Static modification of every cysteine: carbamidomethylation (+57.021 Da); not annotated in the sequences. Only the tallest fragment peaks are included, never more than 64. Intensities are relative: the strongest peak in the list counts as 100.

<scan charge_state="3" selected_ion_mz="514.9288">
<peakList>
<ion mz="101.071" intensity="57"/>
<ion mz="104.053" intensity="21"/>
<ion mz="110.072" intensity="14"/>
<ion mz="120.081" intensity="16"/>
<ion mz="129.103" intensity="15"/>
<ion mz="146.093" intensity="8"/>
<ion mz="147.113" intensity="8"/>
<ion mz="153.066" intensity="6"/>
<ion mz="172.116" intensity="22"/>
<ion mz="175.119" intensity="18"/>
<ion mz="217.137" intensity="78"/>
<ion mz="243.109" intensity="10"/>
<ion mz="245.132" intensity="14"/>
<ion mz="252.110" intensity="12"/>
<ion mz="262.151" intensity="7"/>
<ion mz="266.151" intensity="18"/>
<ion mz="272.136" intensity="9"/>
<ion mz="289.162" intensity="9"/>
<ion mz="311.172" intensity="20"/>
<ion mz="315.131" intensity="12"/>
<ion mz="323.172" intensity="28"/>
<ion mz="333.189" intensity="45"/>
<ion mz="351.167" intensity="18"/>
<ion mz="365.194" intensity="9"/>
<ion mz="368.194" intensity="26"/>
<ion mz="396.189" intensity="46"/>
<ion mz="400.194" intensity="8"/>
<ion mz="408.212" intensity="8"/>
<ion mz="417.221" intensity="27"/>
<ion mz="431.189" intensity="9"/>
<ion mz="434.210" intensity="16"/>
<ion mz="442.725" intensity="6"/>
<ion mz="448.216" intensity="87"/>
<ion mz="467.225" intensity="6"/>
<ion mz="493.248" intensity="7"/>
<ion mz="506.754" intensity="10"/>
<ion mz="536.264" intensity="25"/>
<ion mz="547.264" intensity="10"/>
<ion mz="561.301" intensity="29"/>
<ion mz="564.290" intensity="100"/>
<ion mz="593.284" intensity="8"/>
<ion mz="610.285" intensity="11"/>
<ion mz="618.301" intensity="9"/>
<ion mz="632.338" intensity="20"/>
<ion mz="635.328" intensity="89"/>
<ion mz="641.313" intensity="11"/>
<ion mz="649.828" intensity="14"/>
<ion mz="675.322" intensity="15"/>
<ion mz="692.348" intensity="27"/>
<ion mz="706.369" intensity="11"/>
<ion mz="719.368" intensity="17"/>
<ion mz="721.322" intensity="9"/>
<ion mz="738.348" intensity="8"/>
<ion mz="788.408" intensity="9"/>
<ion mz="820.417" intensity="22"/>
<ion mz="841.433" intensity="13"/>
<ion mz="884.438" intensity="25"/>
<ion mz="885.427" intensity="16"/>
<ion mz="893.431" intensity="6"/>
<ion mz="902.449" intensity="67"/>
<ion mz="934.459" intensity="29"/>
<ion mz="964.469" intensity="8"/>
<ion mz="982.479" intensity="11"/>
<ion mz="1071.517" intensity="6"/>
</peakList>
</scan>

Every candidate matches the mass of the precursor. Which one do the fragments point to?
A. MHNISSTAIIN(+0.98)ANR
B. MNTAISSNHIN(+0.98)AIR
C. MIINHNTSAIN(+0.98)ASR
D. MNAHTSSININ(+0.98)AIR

C; MIINHNTSAIN(+0.98)ASR. How many b and y ions does each candidate match? 3 for A, 4 for B, 17 for C and 2 for D.

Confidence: 0.99
Ion assignments:
448.216  y4
217.137  a2
333.189  y3
561.301  y5
934.459  y9
536.264  y10^2
820.417  y8
104.053  imm. M
632.338  y6
175.119  y1
719.368  y7
649.828  y12^2
110.072  imm. H
245.132  b2
706.369  y13^2
982.479  b9
641.313  b12^2
365.194  int(INH)
431.189  y4-NH3
593.284  y11^2
964.469  b9-H2O
262.151  y2
1071.517  y10
893.431  b8-H2O